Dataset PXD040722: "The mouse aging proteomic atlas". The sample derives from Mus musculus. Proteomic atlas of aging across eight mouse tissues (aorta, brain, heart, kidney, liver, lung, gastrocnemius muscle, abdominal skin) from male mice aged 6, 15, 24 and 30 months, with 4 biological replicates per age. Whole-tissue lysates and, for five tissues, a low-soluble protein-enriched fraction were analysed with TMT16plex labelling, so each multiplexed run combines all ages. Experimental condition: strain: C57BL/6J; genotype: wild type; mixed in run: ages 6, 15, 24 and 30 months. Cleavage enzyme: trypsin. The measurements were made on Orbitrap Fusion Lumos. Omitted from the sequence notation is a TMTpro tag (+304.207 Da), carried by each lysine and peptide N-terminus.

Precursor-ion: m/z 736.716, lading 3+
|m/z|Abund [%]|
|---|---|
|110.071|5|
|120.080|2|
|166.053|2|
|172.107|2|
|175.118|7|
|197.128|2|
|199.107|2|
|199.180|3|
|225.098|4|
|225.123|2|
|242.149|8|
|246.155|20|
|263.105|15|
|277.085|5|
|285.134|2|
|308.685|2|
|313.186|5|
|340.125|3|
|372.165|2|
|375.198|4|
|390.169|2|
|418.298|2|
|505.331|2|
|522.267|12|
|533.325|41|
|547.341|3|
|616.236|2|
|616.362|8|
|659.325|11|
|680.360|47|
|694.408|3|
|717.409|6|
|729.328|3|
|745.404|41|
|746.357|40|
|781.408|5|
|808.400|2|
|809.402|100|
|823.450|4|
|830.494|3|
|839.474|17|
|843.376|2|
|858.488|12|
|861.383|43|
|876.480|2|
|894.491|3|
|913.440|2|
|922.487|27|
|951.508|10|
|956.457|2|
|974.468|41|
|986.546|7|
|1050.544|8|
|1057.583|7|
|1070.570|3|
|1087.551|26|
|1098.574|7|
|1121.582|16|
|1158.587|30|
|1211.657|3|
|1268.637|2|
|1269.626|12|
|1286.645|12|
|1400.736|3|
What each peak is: 175.118 -> y1 +R, 246.155 -> y2 +A, 375.198 -> y3 +E, 522.267 -> y4 +F, 659.325 -> y5 +H, 746.357 -> y6 +S, 861.383 -> y7 +D, 974.468 -> y8 +I, 1087.551 -> y9 +L, 1158.587 -> y10 +A, 1286.645 -> y11 +Q, 533.325 -> b2 +DL, 680.360 -> b3 +M(ox), 809.402 -> b4 +E, 922.487 -> b5 +L, 1050.544 -> b6 +Q, 1121.582 -> b7 +A, 729.328 -> y6-NH3, 843.376 -> y7-H2O, 956.457 -> y8-H2O, 1268.637 -> y11-H2O, 1269.626 -> y11-NH3, 616.362 -> b3-CH4SO, 745.404 -> b4-CH4SO, 858.488 -> b5-CH4SO, 986.546 -> b6-CH4SO, 1057.583 -> b7-CH4SO, 505.331 -> a2, 781.408 -> a4, 894.491 -> a5, 225.098 -> internal SH, 242.149 -> internal LQ, 277.085 -> internal M(ox)E, 285.134 -> internal HF, 313.186 -> internal LQA, 340.125 -> internal DSH, 372.165 -> internal SHF, 390.169 -> internal LM(ox)E, 110.071 -> immonium H, 120.080 -> immonium F
Proposed peptide: DLM(ox)ELQALIDSHFEAR
Conf.: 98%
Not ruled out: n/a
PTMs: oxidation on M3
Theoretical neutral mass: 2207.1217 Da
Matched intensity: 86%
Backbone bonds with an ion: 14 of 15
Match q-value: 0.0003
Organism: Mus musculus
Observed mass: 2207.126 Da